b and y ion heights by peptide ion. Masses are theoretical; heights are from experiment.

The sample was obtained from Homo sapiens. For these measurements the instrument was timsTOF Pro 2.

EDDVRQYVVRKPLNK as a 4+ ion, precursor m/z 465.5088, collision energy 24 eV
374.240		375 <y3>,
427.782		485 <y7++>,
471.293		251 <y4>,
477.316		1000 <y8++>,
558.848		388 <y9++>,
622.877		329 <y10++>,
799.936		345 <b13++>,
854.557		260 <y7>,
856.958		29 <b14++>

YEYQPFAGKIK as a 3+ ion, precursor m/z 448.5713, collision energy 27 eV
260.197		524 <y2>,
293.113		423 <b2>,
388.292		433 <y3>,
445.313		471 <y4>,
456.177		279 <b3>,
516.350		630 <y5>,
584.235		361 <b4>,
663.419		510 <y6>,
681.288		341 <b5>,
760.472		1000 <y7>,
828.356		399 <b6>

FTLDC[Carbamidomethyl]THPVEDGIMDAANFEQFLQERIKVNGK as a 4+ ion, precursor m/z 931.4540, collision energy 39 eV
249.123		701 <b2>,
318.177		669 <y3>,
417.246		677 <y4>,
477.234		79 <b4>,
536.250		890 <b9++>,
536.317		819 <y9++>,
637.265		504 <b5>,
658.285		693 <b11++>,
686.796		1000 <b12++>,
738.313		803 <b6>,
743.338		803 <b13++>,
794.944		921 <y13++>,
808.858		662 <b14++>,
866.371		606 <b15++>,
868.478		708 <y14++>,
875.372		402 <b7>,
925.500		536 <y15++>,
937.408		260 <b17++>,
961.018		449 <y16++>,
972.424		165 <b8>,
994.430		748 <b18++>,
996.537		677 <y17++>,
1054.050		354 <y18++>,
1071.493		504 <b9>,
1119.570		905 <y19++>,
1176.112		716 <y20++>,
1262.137		79 <y22++>,
1372.584		252 <b12>,
1485.668		504 <b13>

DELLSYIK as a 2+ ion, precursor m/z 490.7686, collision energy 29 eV
245.077		373 <b2>,
260.197		329 <y2>,
358.161		284 <b3>,
423.260		469 <y3>,
510.292		743 <y4>,
623.376		932 <y5>,
736.460		1000 <y6>,
834.424		168 <b7>,
865.503		195 <y7>

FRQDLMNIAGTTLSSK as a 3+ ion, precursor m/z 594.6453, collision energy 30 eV
321.177		405 <y3>,
330.677		223 <b5++>,
432.235		419 <b3>,
434.261		479 <y4>,
453.219		828 <b7++>,
509.761		298 <b8++>,
535.309		209 <y5>,
545.279		661 <b9++>,
547.262		437 <b4>,
573.790		595 <b10++>,
636.356		270 <y6>,
660.346		205 <b5>,
693.378		1000 <y7>,
731.380		512 <b13++>,
739.880		363 <y14++>,
764.415		786 <y8>,
791.387		442 <b6>,
877.499		386 <y9>,
905.430		986 <b7>,
991.542		451 <y10>,
1018.514		51 <b8>

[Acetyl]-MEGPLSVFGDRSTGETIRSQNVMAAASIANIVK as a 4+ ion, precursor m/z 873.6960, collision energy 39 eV
246.181		403 <y2>,
360.122		748 <b3>,
372.734		558 <y7++>,
457.175		325 <b4>,
473.308		350 <y4>,
544.345		306 <y5>,
570.259		447 <b5>,
657.291		393 <b6>,
657.429		592 <y6>,
744.461		1000 <y7>,
758.911		592 <y15++>,
803.364		325 <b15++>,
815.499		597 <y8>,
886.536		315 <y9>,
957.573		408 <y10>,
1008.549		432 <y19++>,
1087.583		53 <y21++>,
1153.047		534 <b21++>,
1202.582		277 <b22++>,
1268.102		971 <b23++>,
1303.620		539 <b24++>,
1419.657		388 <b13>